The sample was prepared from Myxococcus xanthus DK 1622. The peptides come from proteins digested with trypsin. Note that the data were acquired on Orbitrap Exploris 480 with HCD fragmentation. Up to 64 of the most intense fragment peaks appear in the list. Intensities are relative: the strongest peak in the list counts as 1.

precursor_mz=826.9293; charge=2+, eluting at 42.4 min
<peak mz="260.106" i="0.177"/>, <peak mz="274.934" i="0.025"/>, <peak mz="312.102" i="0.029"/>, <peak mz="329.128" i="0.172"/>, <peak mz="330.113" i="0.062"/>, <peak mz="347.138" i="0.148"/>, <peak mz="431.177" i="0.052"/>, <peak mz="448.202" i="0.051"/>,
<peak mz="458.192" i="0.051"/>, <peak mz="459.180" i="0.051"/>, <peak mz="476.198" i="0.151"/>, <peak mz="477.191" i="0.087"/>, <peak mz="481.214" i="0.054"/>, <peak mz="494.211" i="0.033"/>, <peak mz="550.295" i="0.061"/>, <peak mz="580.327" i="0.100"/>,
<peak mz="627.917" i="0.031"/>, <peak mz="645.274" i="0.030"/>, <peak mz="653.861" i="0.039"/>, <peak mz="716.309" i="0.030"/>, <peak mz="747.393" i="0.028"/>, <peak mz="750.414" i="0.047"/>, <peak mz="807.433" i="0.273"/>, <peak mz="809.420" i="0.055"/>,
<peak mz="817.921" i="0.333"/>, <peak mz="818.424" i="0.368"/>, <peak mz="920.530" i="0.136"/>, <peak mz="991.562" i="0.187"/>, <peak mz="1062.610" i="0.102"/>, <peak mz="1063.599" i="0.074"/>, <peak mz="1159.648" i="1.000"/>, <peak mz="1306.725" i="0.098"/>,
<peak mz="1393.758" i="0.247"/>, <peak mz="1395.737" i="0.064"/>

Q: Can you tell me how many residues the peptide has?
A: 15 residues in total.

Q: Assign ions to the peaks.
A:
y4 550.295
y6 750.414
y7 807.433
y8 920.530
y9 991.562
y10 1062.610
y11 1159.648
y11^2+ 580.327
y12 1306.725
y12^2+ 653.861
y13 1393.758
b2 260.106
b3 347.138
b4 494.211
b3-H2O 329.128
b3-NH3 330.113
b4-H2O 476.198
b6-NH3 645.274
b7-NH3 716.309
precursor-H2O^2+ 817.921
precursor-NH3^2+ 818.424

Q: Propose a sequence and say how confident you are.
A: QMSFPAALGSLFLDR 0.99

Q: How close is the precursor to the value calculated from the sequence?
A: The deviation from the calculated m/z of 826.9269 is +2.9 ppm.

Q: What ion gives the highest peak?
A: It is y11 at m/z 1159.648: the last 11 residues (PAALGSLFLDR), charge 1+.

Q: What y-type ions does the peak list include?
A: y4, y6, y7, y8, y9, y10, y11, y12 and y13.

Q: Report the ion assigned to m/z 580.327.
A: At m/z 580.327: y11^2+, corresponding to the last 11 residues (PAALGSLFLDR), charge 2+.